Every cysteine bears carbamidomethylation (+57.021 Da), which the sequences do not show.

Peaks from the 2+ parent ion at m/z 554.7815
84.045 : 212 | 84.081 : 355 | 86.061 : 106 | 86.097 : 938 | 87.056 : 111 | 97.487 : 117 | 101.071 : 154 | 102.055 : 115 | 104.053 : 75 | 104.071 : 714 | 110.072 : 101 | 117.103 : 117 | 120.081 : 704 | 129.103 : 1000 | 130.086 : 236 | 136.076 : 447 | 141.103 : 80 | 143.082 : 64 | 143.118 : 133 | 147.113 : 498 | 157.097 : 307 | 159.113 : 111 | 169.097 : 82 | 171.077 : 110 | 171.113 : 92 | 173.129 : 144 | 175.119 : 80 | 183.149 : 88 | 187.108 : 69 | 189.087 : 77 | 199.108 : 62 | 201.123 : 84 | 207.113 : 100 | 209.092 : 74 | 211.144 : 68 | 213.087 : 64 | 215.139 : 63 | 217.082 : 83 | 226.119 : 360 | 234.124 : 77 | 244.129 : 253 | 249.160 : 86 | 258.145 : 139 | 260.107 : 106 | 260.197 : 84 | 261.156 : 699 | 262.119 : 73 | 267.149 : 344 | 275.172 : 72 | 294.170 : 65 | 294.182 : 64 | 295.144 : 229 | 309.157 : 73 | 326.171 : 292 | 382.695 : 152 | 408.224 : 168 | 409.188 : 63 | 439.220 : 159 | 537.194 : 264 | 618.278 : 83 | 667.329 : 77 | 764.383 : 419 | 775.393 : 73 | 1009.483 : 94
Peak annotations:
- 147.113: y1 +K
- 439.220: y3 +YE
- 667.329: y5 +LD
- 764.383: y6 +P
- 382.695: y6^2
- 1009.483: y9 +GST
- 157.097: b2 +VG
- 244.129: b3 +S
- 130.086: y1-17
- 258.145: y2-18
- 226.119: b3-18
- 129.103: a2
- 171.077: ST-18 internal
- 171.113: TP-28 internal
- 183.149: PL-28 internal
- 189.087: ST internal
- 199.108: TP internal
- 211.144: PL internal
- 326.171: PLD internal
- 618.278: PLDYE internal
- 84.045: imm E-18
- 84.081: imm K-17
- 86.097: imm L/I
- 102.055: imm E
- 136.076: imm Y
Top hit: VGSTPLDYEK - firm
Mods: none; Calculated monoisotopic mass: 1107.5448 Da; Precursor error: +3.3 ppm; Bonds covered: 7 of 9; Measured neutral mass: 1107.548 Da

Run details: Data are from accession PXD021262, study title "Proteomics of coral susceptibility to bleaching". Experimental condition: organism: Montipora capitata; material: coral tissue and skeletal matrix. Digestion enzyme: trypsin. The fragmentation method was HCD, and the measurements were made on Q Exactive.